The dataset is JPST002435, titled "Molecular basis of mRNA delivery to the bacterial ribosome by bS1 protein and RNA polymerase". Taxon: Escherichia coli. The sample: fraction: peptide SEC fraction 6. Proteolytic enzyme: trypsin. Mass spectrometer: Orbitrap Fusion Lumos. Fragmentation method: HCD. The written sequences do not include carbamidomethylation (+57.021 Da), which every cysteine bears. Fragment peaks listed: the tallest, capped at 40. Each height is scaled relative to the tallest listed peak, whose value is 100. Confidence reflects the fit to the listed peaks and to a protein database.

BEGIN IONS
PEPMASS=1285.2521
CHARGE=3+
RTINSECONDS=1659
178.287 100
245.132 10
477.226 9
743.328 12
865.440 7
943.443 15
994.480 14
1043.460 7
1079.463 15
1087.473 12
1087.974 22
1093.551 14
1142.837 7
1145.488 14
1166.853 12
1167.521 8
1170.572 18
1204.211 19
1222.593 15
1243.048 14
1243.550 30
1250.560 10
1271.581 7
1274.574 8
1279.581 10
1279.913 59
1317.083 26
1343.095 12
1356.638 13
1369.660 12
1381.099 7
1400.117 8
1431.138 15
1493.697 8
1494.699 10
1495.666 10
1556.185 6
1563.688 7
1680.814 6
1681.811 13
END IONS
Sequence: LMLANGQHEVEFPVDQCMNFHADNLSLHENGMR
Confidence in the match: 0.90
Modified residues: only the fixed ones
Formula: C163H249N49O52S4
Theoretical neutral mass: 3852.7229 Da
Error: +3.0 ppm
Share of listed intensity explained: 43%
Protein: L-serine dehydratase 2 (sdaB, P30744)
Organism: Escherichia coli
Precursor neutral mass: 3852.734 Da
Ions assigned: b2 = 245.132; y4 = 477.226; y6 = 743.328; b8 = 865.440; y8 = 943.443; b9 = 994.480; y18 2+ = 1087.473; y18 2+ isotope = 1087.974; b10 = 1093.551; y10 = 1170.572; b11 = 1222.593; y21 2+ = 1243.048; y21 2+ isotope = 1243.550; p-NH3 3+ = 1279.581; y12 = 1356.638; b12 = 1369.660; y23 2+ = 1381.099; y13 = 1493.697; y13 isotope = 1494.699; y26 2+ = 1563.688; b15 = 1680.814